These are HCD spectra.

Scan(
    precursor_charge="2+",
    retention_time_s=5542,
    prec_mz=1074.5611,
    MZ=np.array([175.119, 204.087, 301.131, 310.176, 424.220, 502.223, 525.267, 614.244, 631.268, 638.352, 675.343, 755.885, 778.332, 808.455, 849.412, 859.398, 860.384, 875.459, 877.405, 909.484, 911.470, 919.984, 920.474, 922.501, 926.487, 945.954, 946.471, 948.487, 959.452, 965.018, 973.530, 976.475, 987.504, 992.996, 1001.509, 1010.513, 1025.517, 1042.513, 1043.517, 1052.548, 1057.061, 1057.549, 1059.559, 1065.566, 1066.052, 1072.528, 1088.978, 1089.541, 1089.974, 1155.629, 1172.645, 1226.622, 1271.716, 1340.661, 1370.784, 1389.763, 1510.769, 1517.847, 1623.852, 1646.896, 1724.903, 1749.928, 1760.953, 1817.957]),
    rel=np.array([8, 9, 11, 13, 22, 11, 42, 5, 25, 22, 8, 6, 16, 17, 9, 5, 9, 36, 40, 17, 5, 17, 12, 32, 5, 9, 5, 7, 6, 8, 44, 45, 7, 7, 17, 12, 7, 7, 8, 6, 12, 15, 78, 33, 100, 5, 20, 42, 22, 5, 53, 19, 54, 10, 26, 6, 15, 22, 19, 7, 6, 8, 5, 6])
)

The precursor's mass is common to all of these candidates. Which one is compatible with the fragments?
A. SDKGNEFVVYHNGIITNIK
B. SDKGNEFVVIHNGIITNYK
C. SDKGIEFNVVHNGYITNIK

Best fit: B
The counts of b and y ions that match are 15 for A, 29 for B and 11 for C.

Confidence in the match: very strong, 99%
What each peak is:
m/z 310.176: y2
m/z 424.220: y3
m/z 502.223: b5
m/z 525.267: y4
m/z 614.244: b6-NH3
m/z 631.268: b6
m/z 638.352: y5
m/z 755.885: b14^2+
m/z 778.332: b7
m/z 808.455: y7
m/z 849.412: a8
m/z 859.398: b8-H2O
m/z 860.384: b8-NH3
m/z 877.405: b8
m/z 909.484: y16^2+
m/z 911.470: b17-NH3^2+
m/z 919.984: b17^2+
m/z 922.501: y8
m/z 959.452: b9-NH3
m/z 965.018: y17-NH3^2+
m/z 973.530: y17^2+
m/z 976.475: b9
m/z 992.996: b18-NH3^2+
m/z 1001.509: b18^2+
m/z 1059.559: y9
m/z 1066.052: parent-NH3^2+
m/z 1072.528: b10-NH3
m/z 1155.629: y10-NH3
m/z 1172.645: y10
m/z 1226.622: b11
m/z 1271.716: y11
m/z 1340.661: b12
m/z 1370.784: y12
m/z 1510.769: b14
m/z 1517.847: y13
m/z 1623.852: b15
m/z 1646.896: y14
m/z 1724.903: b16
m/z 1760.953: y15
m/z 1817.957: y16